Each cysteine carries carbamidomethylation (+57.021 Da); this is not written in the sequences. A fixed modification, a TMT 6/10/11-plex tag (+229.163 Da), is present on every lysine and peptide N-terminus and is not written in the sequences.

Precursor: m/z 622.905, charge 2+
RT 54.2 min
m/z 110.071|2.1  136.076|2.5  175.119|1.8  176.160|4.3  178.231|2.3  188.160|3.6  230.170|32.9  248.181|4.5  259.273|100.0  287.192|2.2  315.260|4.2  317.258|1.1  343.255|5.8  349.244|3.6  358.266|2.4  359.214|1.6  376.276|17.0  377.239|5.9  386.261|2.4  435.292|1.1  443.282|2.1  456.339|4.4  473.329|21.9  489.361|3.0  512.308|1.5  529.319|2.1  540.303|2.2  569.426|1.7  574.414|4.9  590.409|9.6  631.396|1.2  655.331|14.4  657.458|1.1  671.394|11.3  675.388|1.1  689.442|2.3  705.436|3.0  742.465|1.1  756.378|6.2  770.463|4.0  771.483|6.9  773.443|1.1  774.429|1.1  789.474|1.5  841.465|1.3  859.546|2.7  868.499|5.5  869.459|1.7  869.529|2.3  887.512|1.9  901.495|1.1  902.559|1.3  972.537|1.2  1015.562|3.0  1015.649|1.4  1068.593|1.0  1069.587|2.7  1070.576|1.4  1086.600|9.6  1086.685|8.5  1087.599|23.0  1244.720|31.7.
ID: GVGLDVVK (0.90)
Theoretical neutral mass: 1243.7906 Da | Residues whose order the peaks leave open: none
Labelled peaks:
| m/z | ion |
|---|---|
| 230.170 | whole tag |
| 376.276 | y1 |
| 671.394 | b5 |
| 574.414 | y3 |
| 770.463 | b6 |
| 859.546 | y6 |
| 386.261 | b2 |
| 358.266 | a2 |
| 869.529 | b7 |
| 689.442 | y4 |
| 287.192 | b1 |
| 443.282 | b3 |
| 742.465 | a6 |

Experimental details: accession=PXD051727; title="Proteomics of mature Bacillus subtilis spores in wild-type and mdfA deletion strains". Origin (species): Bacillus subtilis PY79. Sample conditions: strain: PY79; material: mature spores; extract: high pH reversed-phase peptide fraction; fraction: 5. Proteins were cut into peptides with trypsin. The peptides were measured on Orbitrap Fusion.